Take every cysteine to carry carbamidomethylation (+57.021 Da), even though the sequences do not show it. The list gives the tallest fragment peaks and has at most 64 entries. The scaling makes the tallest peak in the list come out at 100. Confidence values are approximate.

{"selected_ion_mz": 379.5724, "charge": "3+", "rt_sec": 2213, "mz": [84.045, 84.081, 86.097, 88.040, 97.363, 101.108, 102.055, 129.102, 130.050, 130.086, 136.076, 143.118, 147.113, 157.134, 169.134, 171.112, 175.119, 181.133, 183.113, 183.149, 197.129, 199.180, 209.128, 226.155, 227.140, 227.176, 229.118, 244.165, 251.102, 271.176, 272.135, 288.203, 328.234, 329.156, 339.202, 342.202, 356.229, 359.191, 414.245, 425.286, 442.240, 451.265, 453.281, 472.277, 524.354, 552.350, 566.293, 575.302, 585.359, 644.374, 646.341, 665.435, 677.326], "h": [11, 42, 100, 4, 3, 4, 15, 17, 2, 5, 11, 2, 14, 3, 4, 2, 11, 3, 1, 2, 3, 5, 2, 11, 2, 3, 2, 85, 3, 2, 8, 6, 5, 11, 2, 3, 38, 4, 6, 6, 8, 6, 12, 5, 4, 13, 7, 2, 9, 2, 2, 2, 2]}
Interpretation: KAGVPVLIDPK
Match probability: 99%
Modified residues: none | Formula: C53H93N13O14 | Precursor error: -1.0 ppm | Share of listed intensity explained: 75% | Backbone bonds with an ion: 7 of 10 | Taxon: Escherichia coli
Marked peaks:
- imm. L/I, 86.097
- y2, 244.165
- imm. K-NH3, 84.081
- b4, 356.229
- y1-H2O, 129.102
- y1, 147.113
- b6, 552.350
- b5, 453.281
- y2-H2O, 226.155
- y5, 585.359
- a5, 425.286
- y1-NH3, 130.086
- int LI-CO, 199.180
- y4, 472.277
- a4, 328.234
- y3, 359.191
- imm. D, 88.040
- a1, 101.108
- a6, 524.354
- int VP-CO, 169.134
- int VP, 197.129
- int LI, 227.176
- int LID, 342.202
- int ID, 229.118
- b4-NH3, 339.202
- b7, 665.435
- y2-NH3, 227.140
- b2-NH3, 183.113
Probably mixed in: RDGLEDYIR [z=3] - y1 175.119, b2 272.135, y2 288.203, b3 329.156, b4 442.240, y3 451.265, y4 566.293

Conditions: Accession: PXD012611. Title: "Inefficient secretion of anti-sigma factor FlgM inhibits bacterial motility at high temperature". The sample analysed here came from Escherichia coli. Conditions of this sample: run type: fraction series; material: cells; pool: peptides of all growth temperatures (37°C and 42°C); extract: high pH reversed-phase peptide fraction. Digestion protease: trypsin. Recorded on Q Exactive.